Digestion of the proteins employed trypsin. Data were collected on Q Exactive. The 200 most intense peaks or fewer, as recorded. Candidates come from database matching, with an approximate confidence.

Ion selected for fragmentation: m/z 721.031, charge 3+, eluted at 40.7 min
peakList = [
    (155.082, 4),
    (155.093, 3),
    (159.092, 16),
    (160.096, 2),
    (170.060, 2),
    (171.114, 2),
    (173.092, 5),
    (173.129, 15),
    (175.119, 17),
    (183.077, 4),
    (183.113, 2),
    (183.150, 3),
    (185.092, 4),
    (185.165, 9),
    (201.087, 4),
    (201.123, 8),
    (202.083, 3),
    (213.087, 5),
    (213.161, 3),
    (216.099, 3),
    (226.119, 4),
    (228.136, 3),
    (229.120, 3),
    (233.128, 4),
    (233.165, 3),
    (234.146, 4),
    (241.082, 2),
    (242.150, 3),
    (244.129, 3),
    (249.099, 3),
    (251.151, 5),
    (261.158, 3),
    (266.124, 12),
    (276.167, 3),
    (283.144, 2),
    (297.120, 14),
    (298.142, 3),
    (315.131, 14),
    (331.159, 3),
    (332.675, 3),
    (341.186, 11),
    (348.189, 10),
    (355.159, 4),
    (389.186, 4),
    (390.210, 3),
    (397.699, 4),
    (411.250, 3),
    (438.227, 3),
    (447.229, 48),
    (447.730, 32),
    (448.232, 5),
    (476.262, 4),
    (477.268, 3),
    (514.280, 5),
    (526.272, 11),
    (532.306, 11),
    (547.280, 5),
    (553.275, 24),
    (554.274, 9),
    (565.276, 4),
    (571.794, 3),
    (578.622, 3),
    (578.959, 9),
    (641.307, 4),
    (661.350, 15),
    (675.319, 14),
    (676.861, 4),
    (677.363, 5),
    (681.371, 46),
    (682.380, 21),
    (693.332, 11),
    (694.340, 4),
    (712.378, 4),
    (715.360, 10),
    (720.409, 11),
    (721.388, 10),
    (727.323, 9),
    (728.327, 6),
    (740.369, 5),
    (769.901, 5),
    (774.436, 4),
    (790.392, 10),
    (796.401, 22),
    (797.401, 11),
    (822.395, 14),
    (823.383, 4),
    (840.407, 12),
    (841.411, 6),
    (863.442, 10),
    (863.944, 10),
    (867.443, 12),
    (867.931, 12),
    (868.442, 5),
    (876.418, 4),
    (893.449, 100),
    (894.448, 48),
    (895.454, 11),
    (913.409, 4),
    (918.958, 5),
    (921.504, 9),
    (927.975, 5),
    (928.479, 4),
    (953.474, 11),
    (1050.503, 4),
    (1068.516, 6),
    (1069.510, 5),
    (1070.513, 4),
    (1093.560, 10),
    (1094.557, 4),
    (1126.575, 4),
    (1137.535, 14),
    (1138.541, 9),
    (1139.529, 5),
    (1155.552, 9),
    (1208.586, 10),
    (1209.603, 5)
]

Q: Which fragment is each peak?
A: y1 +R = 175.119 | y2 +T = 276.167 | y3 +N = 390.210 | y4 +Y = 553.275 | y5 +K = 681.371 | y5^2+ = 341.186 | y6 +D = 796.401 | y7 +P = 893.449 | y7^2+ = 447.229 | y9 +SL = 1093.560 | y9^2+ = 547.280 | y10 +D = 1208.586 | y11^2+ +I = 661.350 | y14^2+ +HQF = 867.443 | b2 +EA = 201.087 | b3 +N = 315.131 | b5 +IH = 565.276 | b5^2+ = 283.144 | b6 +Q = 693.332 | b7 +F = 840.407 | b8 +I = 953.474 | b9 +D = 1068.516 | b10 +S = 1155.552 | y5-NH3^2+ = 332.675 | y7-NH3 = 876.418 | y7-H2O^2+ = 438.227 | y13-NH3^2+ = 790.392 | b2-H2O = 183.077 | b3-H2O = 297.120 | b6-H2O = 675.319 | b7-H2O = 822.395 | b7-NH3 = 823.383 | b9-H2O = 1050.503 | b10-H2O = 1137.535 | a2 = 173.092 | parent-NH3^3+ = 715.360 | SL-CO internal = 173.129 | SL-H2O internal = 183.113 | PD-CO internal = 185.092 | SL internal = 201.123 | PD internal = 213.087 | NT internal = 216.099 | NI internal = 228.136 | ID internal = 229.120 | DK internal = 244.129 | IH internal = 251.151 | HQ internal = 266.124 | y7^2+ iso1 = 447.730 | y7^2+ iso2 = 448.232 | y4 iso1 = 554.274 | y5 iso1 = 682.380 | b6 iso1 = 694.340 | y6 iso1 = 797.401 | b7 iso1 = 841.411 | y7 iso1 = 894.448 | y7 iso2 = 895.454 | y9 iso1 = 1094.557 | b10-H2O iso1 = 1138.541

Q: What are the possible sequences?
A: EANIHQFIDSLPDKYNTR, firm, 99%